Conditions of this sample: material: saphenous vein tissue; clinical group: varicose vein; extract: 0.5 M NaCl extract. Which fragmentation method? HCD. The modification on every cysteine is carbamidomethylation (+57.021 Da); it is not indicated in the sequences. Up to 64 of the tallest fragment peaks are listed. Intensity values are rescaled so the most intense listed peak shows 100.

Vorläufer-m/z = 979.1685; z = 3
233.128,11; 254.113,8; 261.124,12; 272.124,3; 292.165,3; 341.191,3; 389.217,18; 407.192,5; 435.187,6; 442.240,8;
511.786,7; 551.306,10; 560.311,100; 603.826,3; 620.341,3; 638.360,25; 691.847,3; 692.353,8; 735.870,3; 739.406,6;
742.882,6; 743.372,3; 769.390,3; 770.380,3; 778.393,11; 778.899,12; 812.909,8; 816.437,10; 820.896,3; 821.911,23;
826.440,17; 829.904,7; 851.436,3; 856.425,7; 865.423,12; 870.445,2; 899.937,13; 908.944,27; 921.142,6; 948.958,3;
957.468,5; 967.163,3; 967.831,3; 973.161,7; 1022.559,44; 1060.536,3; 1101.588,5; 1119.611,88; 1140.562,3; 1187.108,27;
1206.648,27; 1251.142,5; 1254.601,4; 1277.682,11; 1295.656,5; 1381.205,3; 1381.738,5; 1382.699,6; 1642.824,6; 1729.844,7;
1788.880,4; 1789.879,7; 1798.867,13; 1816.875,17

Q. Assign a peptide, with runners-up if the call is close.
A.
1. SSPYKPRPPQSSTGSTASPPVSTPVTGHK, probability 99%

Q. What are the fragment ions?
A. {"y3": 341.191, "y4": 442.240, "y6": 638.360, "y7": 739.406, "y8": 826.440, "y10": 1022.559, "y10++": 511.786, "y11": 1119.611, "y11++": 560.311, "y12": 1206.648, "y12++": 603.826, "y13": 1277.682, "y22++": 1060.536, "y24++": 1187.108, "y27++": 1381.205, "y27+++": 921.142, "b3": 272.124, "b4": 435.187, "b7": 816.437, "b14++": 735.870, "b16++": 829.904, "b17": 1729.844, "b17++": 865.423, "b18": 1816.875, "b18++": 908.944, "b19++": 957.468, "y11-H2O++": 551.306, "b3-H2O": 254.113, "b15-H2O++": 770.380, "b16-H2O++": 820.896, "b17-H2O++": 856.425, "b18-H2O": 1798.867, "b18-H2O++": 899.937, "b19-NH3++": 948.958, "b23-H2O++": 1140.562, "a4": 407.192, "a18": 1788.880, "precursor-H2O+++": 973.161, "int. PY-CO": 233.128, "int. PY": 261.124, "int. YK": 292.165, "int. PYK": 389.217, "a18 13C": 1789.879}